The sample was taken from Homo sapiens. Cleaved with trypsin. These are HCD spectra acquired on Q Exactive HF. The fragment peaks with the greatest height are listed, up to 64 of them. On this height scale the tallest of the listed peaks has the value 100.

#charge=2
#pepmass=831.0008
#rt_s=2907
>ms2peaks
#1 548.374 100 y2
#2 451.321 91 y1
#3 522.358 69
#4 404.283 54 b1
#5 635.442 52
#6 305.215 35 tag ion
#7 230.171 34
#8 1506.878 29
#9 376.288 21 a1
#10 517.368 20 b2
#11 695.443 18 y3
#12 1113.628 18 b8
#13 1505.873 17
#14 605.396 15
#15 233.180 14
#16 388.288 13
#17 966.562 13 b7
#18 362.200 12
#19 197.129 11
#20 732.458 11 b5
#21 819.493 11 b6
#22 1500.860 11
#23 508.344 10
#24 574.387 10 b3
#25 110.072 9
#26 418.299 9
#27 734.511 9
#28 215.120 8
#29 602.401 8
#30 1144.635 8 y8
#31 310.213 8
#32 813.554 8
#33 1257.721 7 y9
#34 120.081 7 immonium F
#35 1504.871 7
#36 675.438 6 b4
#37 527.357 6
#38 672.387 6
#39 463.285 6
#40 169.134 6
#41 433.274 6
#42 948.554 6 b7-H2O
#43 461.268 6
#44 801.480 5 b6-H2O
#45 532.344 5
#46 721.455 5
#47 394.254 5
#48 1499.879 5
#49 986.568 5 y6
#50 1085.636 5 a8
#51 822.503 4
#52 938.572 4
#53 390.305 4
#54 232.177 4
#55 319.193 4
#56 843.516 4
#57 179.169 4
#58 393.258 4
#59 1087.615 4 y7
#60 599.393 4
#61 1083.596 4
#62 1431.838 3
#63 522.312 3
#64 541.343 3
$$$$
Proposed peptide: [TMTpro]-VIGTGSFFPK[TMTpro] - 99%
Chemical formula: C67[13C]14H127N13[15N]4O19
Monoisotopic mass: 1659.9845 Da
Cleavages seen: 9 of 9
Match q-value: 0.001
Protein match: Four and a half LIM domains protein 1 (FHL1, Q13642)
Taxon: Homo sapiens
Neutral mass: 1659.987 Da
Order taken from the database: none